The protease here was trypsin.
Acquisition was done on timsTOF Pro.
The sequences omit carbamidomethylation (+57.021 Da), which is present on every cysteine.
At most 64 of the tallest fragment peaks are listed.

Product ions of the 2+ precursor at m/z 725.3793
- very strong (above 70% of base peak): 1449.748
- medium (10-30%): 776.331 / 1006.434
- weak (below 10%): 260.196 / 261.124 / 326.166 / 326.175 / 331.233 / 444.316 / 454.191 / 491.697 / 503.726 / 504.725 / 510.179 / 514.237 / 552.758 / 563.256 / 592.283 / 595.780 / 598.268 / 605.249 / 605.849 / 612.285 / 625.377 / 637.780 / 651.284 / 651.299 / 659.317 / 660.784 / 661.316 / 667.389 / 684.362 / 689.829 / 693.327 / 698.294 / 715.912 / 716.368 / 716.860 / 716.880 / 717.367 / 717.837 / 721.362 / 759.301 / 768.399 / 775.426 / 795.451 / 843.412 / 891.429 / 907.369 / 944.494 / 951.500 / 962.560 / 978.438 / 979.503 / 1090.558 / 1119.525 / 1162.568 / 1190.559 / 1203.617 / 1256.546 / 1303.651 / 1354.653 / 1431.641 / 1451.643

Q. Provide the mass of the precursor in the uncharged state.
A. From (m/z − 1.00728) × 2 we get 1448.744 Da.

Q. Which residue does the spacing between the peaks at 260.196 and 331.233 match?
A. The two peaks differ by 71.037; this matches alanine (A), residue mass 71.037.

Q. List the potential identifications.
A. RNNEFDMVLALK
Conf.: confident, 99%

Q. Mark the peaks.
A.
m/z 260.196: y2
m/z 331.233: y3
m/z 444.316: y4
m/z 514.237: b4
m/z 776.331: b6
m/z 907.369: b7
m/z 454.191: b7(2+)
m/z 1006.434: b8
m/z 503.726: b8(2+)
m/z 1119.525: b9
m/z 1190.559: b10
m/z 595.780: b10(2+)
m/z 1303.651: b11
m/z 1162.568: y10-17
m/z 759.301: b6-17
m/z 978.438: a8
m/z 716.368: precursor-18(2+)
m/z 716.860: precursor-17(2+)
m/z 1449.748: precursor

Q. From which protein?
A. Vitellogenin 3, phosvitinless (vtg3, A0A8C7M1J7, Oncorhynchus mykiss), residues 473 to 484; number of other genes with the same peptide: 2.